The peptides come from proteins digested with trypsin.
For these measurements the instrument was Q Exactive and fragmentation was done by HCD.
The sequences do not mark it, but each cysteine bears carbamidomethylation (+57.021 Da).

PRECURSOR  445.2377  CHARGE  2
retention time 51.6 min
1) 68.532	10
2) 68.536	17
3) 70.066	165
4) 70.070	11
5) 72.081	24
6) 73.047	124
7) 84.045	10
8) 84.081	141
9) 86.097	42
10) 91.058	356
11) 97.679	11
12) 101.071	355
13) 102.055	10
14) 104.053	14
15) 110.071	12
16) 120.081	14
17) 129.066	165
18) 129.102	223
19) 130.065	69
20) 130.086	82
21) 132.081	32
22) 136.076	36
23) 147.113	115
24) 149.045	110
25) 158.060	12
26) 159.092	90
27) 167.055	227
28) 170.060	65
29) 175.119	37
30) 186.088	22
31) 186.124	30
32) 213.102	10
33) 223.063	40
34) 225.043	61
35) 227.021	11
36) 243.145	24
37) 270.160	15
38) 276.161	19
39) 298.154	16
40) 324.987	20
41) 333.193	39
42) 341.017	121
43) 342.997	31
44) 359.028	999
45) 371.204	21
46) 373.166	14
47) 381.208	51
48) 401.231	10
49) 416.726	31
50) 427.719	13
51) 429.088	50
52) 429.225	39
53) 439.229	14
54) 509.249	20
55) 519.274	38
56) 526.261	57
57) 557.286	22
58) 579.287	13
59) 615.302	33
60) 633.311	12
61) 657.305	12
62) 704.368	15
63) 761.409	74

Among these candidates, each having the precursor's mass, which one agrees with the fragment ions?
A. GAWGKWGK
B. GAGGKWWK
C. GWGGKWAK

B, i.e. GAGGKWWK.

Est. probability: 0.98
Assigned peaks: 147.113 -> y1 +K, 333.193 -> y2 +W, 519.274 -> y3 +W, 761.409 -> y6 +GGK, 381.208 -> y6++, 416.726 -> y7++ +A, 129.066 -> b2 +GA, 186.088 -> b3 +G, 371.204 -> b5 +GK, 557.286 -> b6 +W, 129.102 -> y1-H2O, 130.086 -> y1-NH3, 101.071 -> a2, 243.145 -> int. GGK, 429.225 -> int. GGKW, 84.081 -> imm. K-NH3, 159.092 -> imm. W